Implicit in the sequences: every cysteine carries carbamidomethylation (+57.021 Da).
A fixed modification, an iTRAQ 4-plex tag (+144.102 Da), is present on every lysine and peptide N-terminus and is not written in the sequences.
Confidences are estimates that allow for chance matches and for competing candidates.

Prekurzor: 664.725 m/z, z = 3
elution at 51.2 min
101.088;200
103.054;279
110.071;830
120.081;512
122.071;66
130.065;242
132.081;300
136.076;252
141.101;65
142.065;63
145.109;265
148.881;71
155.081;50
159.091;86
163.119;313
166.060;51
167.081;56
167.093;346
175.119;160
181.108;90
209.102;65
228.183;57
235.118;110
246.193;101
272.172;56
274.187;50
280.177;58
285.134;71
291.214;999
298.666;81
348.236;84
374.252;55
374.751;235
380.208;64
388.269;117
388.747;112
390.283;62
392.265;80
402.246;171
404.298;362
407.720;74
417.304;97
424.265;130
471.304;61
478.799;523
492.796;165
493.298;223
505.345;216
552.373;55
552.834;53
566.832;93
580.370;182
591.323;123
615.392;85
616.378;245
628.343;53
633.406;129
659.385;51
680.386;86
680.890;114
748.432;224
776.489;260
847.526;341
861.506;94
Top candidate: KYPVAHFIDQTLK
Conf.: 0.99
Molecular formula: C86[13C]9H150N21[15N]3O22 | Monoisotopic mass: 1991.1570 Da | Bond coverage: 11 of 12 | Protein match: Plasma protease C1 inhibitor (SERPING1, P05155) | Location: 329-341 | Residues the ladder does not order: P3-V4
Assigned peaks: H immonium = 110.071; F immonium = 120.081; Y immonium = 136.076; intact tag = 145.109; int. AH-CO = 181.108; int. AH = 209.102; y1-NH3 = 274.187; int. HF = 285.134; y1 = 291.214; b4++ = 388.747; y2 = 404.298; b1 = 417.304; b5++ = 424.265; b6++ = 492.796; y3 = 505.345; a2 = 552.373; b2 = 580.370; y4-H2O = 615.392; y4-NH3 = 616.378; y4 = 633.406; b9++ = 680.386; b9++ M+1 = 680.890; y5 = 748.432; b4 = 776.489; b5 = 847.526; y6 = 861.506

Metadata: Origin (species): Homo sapiens. The proteins underwent trypsin digestion. MS/MS on LTQ Orbitrap, fragmentation by HCD.